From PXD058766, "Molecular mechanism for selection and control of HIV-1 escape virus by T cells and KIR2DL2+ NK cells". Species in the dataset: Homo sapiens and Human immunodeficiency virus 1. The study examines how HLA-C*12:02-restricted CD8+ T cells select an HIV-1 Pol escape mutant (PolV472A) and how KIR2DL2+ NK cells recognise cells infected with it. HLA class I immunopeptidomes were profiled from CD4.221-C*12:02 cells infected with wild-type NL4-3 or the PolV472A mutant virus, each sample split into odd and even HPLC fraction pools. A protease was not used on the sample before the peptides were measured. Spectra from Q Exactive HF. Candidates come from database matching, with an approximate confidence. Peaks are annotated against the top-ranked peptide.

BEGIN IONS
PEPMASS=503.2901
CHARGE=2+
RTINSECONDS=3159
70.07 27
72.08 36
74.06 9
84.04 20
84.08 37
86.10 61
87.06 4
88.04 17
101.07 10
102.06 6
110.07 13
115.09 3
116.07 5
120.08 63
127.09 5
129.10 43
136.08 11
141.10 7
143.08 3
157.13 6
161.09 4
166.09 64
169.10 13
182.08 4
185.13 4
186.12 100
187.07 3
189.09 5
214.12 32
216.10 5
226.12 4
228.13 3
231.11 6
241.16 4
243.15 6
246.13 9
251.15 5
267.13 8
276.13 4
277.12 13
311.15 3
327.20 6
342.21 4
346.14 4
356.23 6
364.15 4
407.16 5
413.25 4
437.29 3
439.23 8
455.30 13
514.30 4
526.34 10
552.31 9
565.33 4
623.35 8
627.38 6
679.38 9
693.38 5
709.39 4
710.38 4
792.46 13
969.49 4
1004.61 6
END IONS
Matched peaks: y1 = 166.09, y2 = 267.13, y5 = 565.33, y6 = 679.38, y7 = 792.46, b2 = 214.12, b3 = 327.20, b5-NH3 = 552.31, a1 = 87.06, a2 = 186.12, int IN = 228.13, int NK = 243.15, int NKV = 342.21, int INK = 356.23, int NKVA = 413.25, int VINK = 455.30, immonium V = 72.08, immonium T = 74.06, immonium K-NH3 = 84.08, immonium L/I = 86.10, immonium F = 120.08
Suggested sequence: NVINKVATF [99%]
Elemental formula: C46H76N12O13 | Theoretical neutral mass: 1004.5655 Da | Backbone bonds with an ion: 5 of 8 | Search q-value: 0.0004 | Protein: E3 ubiquitin-protein ligase UBR1 (UBR1, Q8IWV7) | Protein's organism: Homo sapiens